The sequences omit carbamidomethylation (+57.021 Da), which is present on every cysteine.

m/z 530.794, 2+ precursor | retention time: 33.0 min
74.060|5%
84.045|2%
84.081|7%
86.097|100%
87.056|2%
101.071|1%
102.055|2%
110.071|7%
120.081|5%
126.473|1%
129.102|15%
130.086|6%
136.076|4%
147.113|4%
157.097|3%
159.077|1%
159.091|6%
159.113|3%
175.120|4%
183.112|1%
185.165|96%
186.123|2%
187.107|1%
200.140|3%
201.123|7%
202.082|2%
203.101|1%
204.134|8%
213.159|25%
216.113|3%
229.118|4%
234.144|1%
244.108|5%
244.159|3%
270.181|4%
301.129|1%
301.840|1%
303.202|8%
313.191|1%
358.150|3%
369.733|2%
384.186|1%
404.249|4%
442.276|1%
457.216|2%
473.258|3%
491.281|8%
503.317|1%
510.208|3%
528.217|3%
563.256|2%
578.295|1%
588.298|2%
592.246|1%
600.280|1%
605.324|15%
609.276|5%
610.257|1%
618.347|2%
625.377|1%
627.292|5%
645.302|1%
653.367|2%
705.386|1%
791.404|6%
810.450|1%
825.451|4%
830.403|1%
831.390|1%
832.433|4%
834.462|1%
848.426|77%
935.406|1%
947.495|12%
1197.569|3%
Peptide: IVGWNSTVGK (prob. 99%)
Formula: C48H77N13O14
Matched intensity: 81%
Cleavages seen: 9 of 9
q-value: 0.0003
Protein match: Mannose-1-phosphate guanyltransferase (SMACR_07928, A0A8S8ZBS7)
Stretches of unproven order: none
Marked peaks:
147.113 → y1
204.134 → y2
303.202 → y3
404.249 → y4
491.281 → y5
605.324 → y6
791.404 → y7
848.426 → y8
947.495 → y9
213.159 → b2
270.181 → b3
129.102 → y1-H2O
130.086 → y1-NH3
186.123 → y2-H2O
187.107 → y2-NH3
588.298 → y6-NH3
185.165 → a2
157.097 → VG internal
183.112 → TV-H2O internal
201.123 → TV internal
202.082 → NS internal
216.113 → GW-CO internal
244.108 → GW internal
301.129 → WN internal
358.150 → GWN internal
457.216 → VGWN internal
74.060 → imm(T)
84.081 → imm(K-NH3)
86.097 → imm(L/I)
87.056 → imm(N)
159.091 → imm(W)

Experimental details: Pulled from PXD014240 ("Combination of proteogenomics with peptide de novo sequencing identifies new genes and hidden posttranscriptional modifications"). In terms of species, the sample is from Sordaria macrospora. Sample conditions: strain: R19027 (wild type); genotype: wild type; genome: PRJNA391581; material: mycelium; time: 7 days; medium: BMM liquid medium; method: trypsin digestion, pH 8. Digestion protease: trypsin.